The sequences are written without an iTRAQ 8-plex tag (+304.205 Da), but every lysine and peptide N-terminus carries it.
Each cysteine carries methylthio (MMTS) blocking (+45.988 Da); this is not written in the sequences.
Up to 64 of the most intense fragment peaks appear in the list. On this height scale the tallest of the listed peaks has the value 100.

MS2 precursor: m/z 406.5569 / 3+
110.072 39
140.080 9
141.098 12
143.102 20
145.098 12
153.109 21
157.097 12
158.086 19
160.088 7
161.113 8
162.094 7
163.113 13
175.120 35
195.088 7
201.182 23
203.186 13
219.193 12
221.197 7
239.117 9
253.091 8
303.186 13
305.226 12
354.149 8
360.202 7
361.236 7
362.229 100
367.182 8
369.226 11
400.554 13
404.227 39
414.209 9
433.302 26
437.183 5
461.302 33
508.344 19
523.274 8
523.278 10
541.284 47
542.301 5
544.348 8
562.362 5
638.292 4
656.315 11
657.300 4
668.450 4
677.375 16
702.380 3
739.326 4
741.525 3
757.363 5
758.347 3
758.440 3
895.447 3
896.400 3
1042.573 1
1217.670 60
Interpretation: GVTDHTQR
How sure: confident, 99%
Modifications: only the fixed ones
Formula: C43[13C]7H84N17[15N]O17
Backbone bonds with an ion: 6 of 7
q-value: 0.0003
Organism: Homo sapiens
Precursor neutral mass: 1216.649 Da
Residues the ladder does not order: T6-Q7
Assigned peaks:
immonium H: 110.07
y1: 175.12
HT internal: 239.12
DH internal: 253.09
b1: 362.23
p-H2O^3: 400.55
y3: 404.23
a2: 433.30
b2: 461.30
y4-H2O: 523.27
y4: 541.28
b3-H2O: 544.35
y5-H2O: 638.29
y5: 656.32
b4: 677.38
y6: 757.36

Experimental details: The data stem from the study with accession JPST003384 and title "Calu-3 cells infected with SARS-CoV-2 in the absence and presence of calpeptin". Sample organism: Homo sapiens. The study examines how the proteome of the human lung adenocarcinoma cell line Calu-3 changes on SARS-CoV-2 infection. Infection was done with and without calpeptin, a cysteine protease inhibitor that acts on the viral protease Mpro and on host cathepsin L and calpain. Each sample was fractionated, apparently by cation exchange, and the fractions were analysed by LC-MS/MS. Sample details: strain: Calu-3; material: cells. Digestion was done with trypsin. MS/MS acquired on TripleTOF 5600.